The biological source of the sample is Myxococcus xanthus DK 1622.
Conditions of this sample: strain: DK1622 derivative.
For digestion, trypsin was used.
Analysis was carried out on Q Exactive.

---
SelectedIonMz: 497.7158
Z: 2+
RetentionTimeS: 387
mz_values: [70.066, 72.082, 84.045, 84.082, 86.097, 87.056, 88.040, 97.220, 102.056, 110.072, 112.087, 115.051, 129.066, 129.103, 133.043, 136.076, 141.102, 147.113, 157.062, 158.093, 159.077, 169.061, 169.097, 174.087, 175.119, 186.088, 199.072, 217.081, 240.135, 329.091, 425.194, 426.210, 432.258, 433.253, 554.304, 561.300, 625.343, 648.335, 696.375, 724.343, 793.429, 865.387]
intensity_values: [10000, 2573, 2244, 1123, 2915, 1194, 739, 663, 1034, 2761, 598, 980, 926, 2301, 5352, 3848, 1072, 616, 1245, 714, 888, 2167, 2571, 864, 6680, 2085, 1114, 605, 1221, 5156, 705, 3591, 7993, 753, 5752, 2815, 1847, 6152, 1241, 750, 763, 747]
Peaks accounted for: y4 432.258, y1 175.119, y6 648.335, C(cam) immonium 133.043, b3-H2O 329.091, L/I immonium 86.097, y5 561.300, E-H2O immonium 84.045, b2-H2O 169.061, a1 102.056, a2 159.077, y8 865.387, y1-NH3 158.093, R-NH3 immonium 112.087
Peptide call: EGC[+57.0215]SEGSLR
Confidence in the match: 0.99
Molecular formula: C37H63N13O17S
Precursor error: -1.5 ppm
Source protein: Lipoprotein (MXAN_6577, Q1CY24)
Location: 118-126
Protein's organism: Myxococcus xanthus
Neutral mass: 993.417 Da